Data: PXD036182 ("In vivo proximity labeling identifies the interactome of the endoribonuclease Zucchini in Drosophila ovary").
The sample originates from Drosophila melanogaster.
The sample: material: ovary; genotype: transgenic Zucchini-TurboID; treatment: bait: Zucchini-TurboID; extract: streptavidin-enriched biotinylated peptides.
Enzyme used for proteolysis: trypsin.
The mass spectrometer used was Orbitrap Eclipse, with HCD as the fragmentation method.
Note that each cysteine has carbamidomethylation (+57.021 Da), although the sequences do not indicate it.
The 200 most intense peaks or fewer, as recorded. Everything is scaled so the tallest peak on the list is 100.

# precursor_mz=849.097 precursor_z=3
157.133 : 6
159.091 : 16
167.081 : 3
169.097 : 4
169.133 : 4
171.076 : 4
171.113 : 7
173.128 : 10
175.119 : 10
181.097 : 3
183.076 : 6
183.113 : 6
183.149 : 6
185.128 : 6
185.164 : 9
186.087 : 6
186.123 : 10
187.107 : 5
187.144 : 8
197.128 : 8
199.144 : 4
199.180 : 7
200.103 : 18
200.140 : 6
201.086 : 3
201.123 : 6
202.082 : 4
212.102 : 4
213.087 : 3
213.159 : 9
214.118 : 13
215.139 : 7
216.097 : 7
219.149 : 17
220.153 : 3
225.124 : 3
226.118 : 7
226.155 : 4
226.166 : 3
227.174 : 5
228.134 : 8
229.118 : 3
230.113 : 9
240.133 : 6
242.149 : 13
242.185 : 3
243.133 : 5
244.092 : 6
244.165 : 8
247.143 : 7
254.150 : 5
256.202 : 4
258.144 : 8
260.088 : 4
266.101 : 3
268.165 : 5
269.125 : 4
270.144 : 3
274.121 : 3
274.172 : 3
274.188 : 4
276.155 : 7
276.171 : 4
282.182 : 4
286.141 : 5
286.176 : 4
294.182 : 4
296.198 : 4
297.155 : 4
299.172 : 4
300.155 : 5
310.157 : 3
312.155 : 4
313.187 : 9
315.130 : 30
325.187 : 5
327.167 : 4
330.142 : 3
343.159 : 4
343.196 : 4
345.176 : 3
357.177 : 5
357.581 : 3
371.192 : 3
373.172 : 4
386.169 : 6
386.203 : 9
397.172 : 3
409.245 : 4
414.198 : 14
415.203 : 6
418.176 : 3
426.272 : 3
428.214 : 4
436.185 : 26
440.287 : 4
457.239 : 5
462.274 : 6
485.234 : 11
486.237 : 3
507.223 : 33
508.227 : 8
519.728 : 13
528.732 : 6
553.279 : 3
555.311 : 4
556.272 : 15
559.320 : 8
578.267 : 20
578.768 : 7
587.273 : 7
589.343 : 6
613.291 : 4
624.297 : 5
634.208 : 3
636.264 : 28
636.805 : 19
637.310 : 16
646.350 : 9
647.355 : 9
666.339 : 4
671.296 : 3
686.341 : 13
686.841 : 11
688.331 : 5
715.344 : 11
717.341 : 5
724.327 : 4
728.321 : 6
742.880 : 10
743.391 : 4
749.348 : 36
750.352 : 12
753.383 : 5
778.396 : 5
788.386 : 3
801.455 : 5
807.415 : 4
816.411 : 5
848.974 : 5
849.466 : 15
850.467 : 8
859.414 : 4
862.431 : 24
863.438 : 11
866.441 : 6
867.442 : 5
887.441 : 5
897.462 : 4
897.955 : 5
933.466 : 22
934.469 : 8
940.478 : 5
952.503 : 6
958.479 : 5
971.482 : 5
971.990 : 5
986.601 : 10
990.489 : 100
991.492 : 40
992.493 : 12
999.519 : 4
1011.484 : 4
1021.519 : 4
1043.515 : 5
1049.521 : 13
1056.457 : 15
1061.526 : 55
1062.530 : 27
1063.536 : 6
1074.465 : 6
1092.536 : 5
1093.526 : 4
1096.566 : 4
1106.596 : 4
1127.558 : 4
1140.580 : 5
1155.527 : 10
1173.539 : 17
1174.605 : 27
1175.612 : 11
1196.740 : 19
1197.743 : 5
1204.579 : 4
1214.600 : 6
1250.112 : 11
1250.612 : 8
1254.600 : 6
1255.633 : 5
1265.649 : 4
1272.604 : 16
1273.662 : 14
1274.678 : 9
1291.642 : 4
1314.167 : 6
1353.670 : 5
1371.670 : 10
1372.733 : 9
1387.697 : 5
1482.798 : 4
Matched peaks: y2 +EK = 276.155, y3 +C = 436.185, y4 +A = 507.223, y5 +E = 636.264, y6 +L = 749.348, y7 +L = 862.431, y8 +A = 933.466, y9 +G = 990.489, y10 +A = 1061.526, y11 +I = 1174.605, b2 +AQ = 200.103, b3 +D = 315.130, b4 +V = 414.198, b5 +A = 485.234, b6 +A = 556.272, b7 +G = 613.291, b8 +D = 728.321, b12 = 1074.465, b13 +V = 1173.539, b14 +V = 1272.604, b15 +V = 1371.670, y2-H2O = 258.144, y3-H2O = 418.176, y10-H2O = 1043.515, y19-NH3^2 = 958.479, b2-NH3 = 183.076, b4-NH3 = 397.172, b12-H2O = 1056.457, b13-H2O = 1155.527, b14-H2O = 1254.600, b15-H2O = 1353.670, a4 = 386.203, a5 = 457.239, internal-IA-CO = 157.133, internal-SV-H2O = 169.097, internal-VA = 171.113, internal-IA = 185.128, internal-VI-CO = 185.164, internal-SV = 187.107, internal-VV = 199.144, internal-LL-CO = 199.180, internal-EA = 201.086, internal-VI = 213.159, internal-LE-CO = 215.139, internal-QD-CO = 216.097, internal-LE-H2O = 225.124, internal-LL = 227.174, internal-VAA = 242.149, internal-LE = 243.133, internal-QD = 244.092, internal-SVV-H2O = 268.165, internal-DVA = 286.141, internal-SVV = 286.176, internal-VAAG = 299.172, internal-IAGA = 313.187, internal-QDV = 343.159, internal-DVAA = 357.177, b4 isotope = 415.203, b5 isotope = 486.237, y4 isotope = 508.227, y6 isotope = 750.352, y7 isotope = 863.438, y8 isotope = 934.469, y9 isotope = 991.492, y9 2nd isotope = 992.493, y10 isotope = 1062.530, y10 2nd isotope = 1063.536, y11 isotope = 1175.612
Rank 1: AQDVAAGDGTTSVVVIAGALLEACEK
Estimated confidence: near certain, 99%
Mods: only the fixed ones | Molecular formula: C107H181N29O40S | Monoisotopic mass: 2544.2741 Da | Bonds covered: 20 of 25 | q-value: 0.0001 | Source protein: T-complex protein 1 subunit delta (CCT4, Q9VK69) | Measured neutral mass: 2544.269 Da